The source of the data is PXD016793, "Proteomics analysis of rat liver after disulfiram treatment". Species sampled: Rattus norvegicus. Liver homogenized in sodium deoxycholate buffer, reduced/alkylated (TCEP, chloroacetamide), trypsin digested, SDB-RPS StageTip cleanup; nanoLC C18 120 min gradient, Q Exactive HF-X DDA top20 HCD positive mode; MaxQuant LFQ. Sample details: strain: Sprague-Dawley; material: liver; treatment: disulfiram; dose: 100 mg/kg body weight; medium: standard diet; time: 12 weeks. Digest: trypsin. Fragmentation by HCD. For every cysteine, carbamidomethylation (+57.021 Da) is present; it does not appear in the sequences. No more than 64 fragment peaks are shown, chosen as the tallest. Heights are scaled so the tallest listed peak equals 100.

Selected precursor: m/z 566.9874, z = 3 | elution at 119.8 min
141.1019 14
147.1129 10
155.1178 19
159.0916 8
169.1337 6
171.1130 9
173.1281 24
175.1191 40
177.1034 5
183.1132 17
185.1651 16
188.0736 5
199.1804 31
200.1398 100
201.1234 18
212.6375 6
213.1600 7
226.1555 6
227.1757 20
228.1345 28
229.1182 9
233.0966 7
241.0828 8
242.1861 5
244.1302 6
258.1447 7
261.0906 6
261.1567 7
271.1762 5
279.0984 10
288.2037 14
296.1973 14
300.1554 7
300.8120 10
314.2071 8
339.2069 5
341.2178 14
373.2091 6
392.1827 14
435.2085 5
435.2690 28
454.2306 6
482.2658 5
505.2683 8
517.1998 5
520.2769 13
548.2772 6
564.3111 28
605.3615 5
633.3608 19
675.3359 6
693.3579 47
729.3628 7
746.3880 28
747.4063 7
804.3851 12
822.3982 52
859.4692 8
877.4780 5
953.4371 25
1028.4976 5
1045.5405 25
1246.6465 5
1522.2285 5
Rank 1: NILLSIGELPKEMNK, probability 0.99
Theoretical neutral mass: 1697.9386 Da
Error: +1.0 ppm
Intensity explained: 30%
Bond coverage: 7 of 14
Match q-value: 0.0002
Source protein: Microsomal triglyceride transfer protein large subunit (Mttp, D4A1W8)
Protein's organism: Rattus norvegicus
Measured neutral mass: 1697.940 Da
Residues whose order the peaks leave open: N1-I2, L4-I6, G7-E8, P10-M13
Ions assigned:
* 147.1129 = y1
* 200.1398 = a2
* 228.1345 = b2
* 244.1302 = y2-17
* 258.1447 = int(SIG)
* 261.1567 = y2
* 296.1973 = int(LLS-18)
* 300.1554 = int(IGE)
* 314.2071 = int(LLS)
* 341.2178 = b3
* 729.3628 = y6-17
* 746.3880 = y6
* 859.4692 = y7
* 1028.4976 = y9-17
* 1045.5405 = y9
Further peaks fit a co-eluting peptide: IKDYLLMEEEFIR (3+, m/z 566.96): y1 175.1191, b2 242.1861, y2 288.2037, y3 435.2690, b4 520.2769, y4 564.3111, b5 633.3608, y5 693.3579, y6 822.3982, y7 953.4371